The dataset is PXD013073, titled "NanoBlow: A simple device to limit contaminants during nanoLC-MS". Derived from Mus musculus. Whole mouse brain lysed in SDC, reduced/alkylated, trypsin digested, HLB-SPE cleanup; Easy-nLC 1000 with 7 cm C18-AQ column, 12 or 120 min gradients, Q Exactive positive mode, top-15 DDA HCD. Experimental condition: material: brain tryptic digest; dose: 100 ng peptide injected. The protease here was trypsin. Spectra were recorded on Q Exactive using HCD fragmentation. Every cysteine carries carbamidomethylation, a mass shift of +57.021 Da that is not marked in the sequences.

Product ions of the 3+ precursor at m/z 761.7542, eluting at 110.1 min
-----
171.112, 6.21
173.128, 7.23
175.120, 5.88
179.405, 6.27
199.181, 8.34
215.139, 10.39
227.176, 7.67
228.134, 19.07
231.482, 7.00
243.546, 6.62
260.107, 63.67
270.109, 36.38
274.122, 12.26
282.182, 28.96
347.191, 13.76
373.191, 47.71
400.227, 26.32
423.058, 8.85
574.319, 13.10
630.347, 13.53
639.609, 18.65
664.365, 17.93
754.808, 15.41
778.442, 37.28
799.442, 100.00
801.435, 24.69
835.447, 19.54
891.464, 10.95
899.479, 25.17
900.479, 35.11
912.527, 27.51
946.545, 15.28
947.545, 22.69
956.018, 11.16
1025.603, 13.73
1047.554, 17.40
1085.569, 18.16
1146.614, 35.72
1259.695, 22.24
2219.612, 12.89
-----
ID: VCLIQGTIEALNAVHGFIAEK
P(correct): 90%
Other contenders: nothing close
PTMs: only the fixed ones
Formula: C102H167N27O30S
Error: +13.8 ppm
Matched intensity: 33%
Bonds covered: 9 of 20
Protein: RNA-binding protein Nova-1 (Nova1, Q9JKN6)
Residues: 99-119
Explained peaks: b2 at 260.107 | y3 at 347.191 | b3 at 373.191 | y6 at 664.365 | y7 at 801.435 | y16^2+ at 835.447 | y17^2+ at 899.479 | y8 at 900.479 | y18^2+ at 956.018 | b10 at 1085.569